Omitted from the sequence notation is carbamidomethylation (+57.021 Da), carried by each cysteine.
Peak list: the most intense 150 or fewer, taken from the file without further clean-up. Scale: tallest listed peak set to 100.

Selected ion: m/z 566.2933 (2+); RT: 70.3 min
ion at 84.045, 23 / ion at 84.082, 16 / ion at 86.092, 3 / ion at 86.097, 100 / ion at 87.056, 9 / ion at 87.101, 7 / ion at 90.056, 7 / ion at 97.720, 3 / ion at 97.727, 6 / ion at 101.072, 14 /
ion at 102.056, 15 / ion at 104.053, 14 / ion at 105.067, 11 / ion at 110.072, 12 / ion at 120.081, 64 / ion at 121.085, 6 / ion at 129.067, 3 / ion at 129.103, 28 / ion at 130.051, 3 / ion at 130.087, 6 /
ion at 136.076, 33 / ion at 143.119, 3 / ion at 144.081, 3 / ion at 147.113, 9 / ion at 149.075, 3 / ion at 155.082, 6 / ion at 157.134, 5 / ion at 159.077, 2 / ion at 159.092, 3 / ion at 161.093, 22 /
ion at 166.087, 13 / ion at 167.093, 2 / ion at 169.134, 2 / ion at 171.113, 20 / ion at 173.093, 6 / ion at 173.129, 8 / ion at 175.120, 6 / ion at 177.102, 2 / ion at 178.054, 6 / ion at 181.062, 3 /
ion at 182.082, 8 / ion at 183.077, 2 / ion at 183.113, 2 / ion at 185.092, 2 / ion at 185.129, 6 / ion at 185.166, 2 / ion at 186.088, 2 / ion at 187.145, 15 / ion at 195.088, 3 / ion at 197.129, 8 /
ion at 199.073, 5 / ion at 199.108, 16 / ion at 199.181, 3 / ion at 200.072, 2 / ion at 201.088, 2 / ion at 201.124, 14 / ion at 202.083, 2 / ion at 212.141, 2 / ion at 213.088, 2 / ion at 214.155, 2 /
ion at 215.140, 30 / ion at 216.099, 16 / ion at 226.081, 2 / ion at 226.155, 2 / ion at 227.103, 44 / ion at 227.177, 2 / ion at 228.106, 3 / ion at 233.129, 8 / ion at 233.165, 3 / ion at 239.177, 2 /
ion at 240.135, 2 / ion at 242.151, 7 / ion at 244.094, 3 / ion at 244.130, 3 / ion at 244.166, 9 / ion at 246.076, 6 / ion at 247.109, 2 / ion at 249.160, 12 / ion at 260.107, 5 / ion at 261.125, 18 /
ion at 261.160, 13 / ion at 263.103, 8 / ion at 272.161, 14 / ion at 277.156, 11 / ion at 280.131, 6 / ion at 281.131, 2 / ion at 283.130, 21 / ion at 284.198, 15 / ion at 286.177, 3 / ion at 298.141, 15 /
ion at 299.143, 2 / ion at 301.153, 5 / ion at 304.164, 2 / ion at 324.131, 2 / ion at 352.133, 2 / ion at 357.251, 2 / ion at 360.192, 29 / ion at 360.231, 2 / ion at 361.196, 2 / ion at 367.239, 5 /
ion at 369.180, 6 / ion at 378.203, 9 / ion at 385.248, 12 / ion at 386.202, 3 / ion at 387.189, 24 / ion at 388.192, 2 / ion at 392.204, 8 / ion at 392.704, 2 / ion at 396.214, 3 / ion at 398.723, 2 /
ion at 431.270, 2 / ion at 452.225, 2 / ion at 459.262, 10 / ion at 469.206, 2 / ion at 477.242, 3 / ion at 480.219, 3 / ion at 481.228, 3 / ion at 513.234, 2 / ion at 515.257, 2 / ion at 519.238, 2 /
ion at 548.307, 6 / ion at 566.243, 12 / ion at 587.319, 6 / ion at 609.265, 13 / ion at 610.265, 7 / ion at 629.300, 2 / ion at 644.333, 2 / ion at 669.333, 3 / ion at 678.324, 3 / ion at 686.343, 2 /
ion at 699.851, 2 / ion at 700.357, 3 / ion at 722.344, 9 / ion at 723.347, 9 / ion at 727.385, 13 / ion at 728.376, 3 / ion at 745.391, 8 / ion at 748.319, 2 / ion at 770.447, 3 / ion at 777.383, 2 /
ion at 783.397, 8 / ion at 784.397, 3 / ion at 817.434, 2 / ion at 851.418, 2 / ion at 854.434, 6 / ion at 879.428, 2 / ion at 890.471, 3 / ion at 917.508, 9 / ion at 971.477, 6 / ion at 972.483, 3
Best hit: PYVVQGTPEAA
Est. probability: 0.99
Modified residues: none
Elemental formula: C51H78N12O17
Mass error: +9.9 ppm
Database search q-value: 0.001
Precursor neutral mass: 1130.572 Da
Identified fragments: 84.05: imm E-H2O; 90.06: y1; 101.07: imm Q; 102.06: imm E; 136.08: imm Y; 161.09: y2; 233.13: a2; 261.13: b2; 360.19: b3; 361.20: b3 isotope; 369.18: y4-H2O; 387.19: y4; 388.19: y4 isotope; 431.27: a4; 459.26: b4; 587.32: b5; 727.39: b7-H2O; 745.39: b7; 854.43: y9-NH3; 971.48: b9; 972.48: b9 isotope

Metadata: Sampled organism(s): Nematostella vectensis. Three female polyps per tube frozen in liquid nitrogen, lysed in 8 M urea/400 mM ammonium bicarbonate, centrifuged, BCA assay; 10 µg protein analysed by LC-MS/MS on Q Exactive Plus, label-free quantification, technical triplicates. Conditions of this sample: material: whole polyps (3 females pooled); strain: North Carolina population; treatment: control (20 °C, normal conditions). Digestion enzyme: trypsin. MS/MS fragmentation: HCD.